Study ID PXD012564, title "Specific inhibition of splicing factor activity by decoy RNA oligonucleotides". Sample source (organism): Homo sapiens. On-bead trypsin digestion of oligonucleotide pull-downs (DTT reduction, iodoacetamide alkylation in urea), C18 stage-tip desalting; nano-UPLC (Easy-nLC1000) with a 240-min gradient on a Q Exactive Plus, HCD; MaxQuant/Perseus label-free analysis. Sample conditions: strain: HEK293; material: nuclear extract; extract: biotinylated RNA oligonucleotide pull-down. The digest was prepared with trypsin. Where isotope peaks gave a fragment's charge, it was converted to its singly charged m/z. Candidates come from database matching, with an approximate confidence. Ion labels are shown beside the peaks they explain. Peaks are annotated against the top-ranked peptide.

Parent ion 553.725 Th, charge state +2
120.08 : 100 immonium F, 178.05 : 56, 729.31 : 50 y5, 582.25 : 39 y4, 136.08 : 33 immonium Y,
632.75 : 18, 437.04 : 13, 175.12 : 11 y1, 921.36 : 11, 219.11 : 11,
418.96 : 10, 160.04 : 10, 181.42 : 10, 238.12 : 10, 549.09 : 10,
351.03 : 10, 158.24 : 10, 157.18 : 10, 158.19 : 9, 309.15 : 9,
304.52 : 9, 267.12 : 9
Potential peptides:
* DDFFYEDR - highly likely
Share of listed intensity explained: 51%; Organism: Homo sapiens; Neutral mass: 1105.435 Da; Order not shown by the fragments: D1-F3, Y5-D7